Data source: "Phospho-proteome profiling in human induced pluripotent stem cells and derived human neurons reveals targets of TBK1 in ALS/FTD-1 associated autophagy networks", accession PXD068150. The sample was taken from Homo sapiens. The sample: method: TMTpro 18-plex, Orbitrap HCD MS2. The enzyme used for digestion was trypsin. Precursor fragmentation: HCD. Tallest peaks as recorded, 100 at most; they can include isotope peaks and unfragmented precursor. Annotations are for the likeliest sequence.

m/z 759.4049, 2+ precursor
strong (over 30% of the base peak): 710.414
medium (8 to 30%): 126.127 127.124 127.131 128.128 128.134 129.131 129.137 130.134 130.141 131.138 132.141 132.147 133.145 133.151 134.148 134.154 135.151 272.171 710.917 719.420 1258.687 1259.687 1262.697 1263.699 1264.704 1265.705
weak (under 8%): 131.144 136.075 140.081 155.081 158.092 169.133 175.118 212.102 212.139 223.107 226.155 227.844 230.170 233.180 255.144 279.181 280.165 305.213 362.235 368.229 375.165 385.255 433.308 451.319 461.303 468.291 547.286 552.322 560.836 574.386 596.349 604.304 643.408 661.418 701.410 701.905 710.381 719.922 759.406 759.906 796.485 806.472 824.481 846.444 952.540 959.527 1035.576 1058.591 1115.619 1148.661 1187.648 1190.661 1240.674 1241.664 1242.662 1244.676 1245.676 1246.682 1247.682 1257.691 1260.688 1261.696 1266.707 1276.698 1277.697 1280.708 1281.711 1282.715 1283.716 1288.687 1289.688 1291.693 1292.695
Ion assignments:
- y1, 175.12
- y2, 272.17
- y3, 385.26
- b1, 362.24
- b2, 461.30
- b3, 574.39
- b4, 661.42
- b5, 824.48
- b6, 952.54
- y1-NH3, 158.09
- y2-NH3, 255.14
- y3-NH3, 368.23
- y4-H3PO4, 468.29
- y5-H3PO4, 596.35
- y7-H3PO4, 846.44
- y8-H3PO4, 959.53
- y9-H3PO4, 1058.59
- b4-H2O, 643.41
- b5-H2O, 806.47
- b7-H3PO4, 1035.58
- b8-H3PO4, 1148.66
- a2, 433.31
- a5, 796.49
- precursor-H3PO4²⁺, 710.41
- precursor²⁺, 759.41
- immonium Y, 136.08
- tag ion, 305.21
- reporter ion, 126.13
- reporter ion, 127.12
- reporter ion, 127.13
- reporter ion, 128.13
- reporter ion, 128.13
- reporter ion, 129.13
- reporter ion, 129.14
- reporter ion, 130.13
- reporter ion, 130.14
- reporter ion, 131.14
- reporter ion, 131.14
- reporter ion, 132.14
- reporter ion, 132.15
- reporter ion, 133.15
- reporter ion, 133.15
- reporter ion, 134.15
- reporter ion, 134.15
- reporter ion, 135.15
- precursor-H3PO4²⁺ iso1, 710.92
- precursor²⁺ iso1, 759.91
Match: [TMTpro]-GVISYQT[Phospho]LPR
Confidence: confident
Modified residues: a TMTpro tag on the N-terminus and phosphorylation on T7
Chemical formula: C59[13C]7H110N15[15N]2O21P
Matched intensity: 71%
Cleavages seen: 9 of 9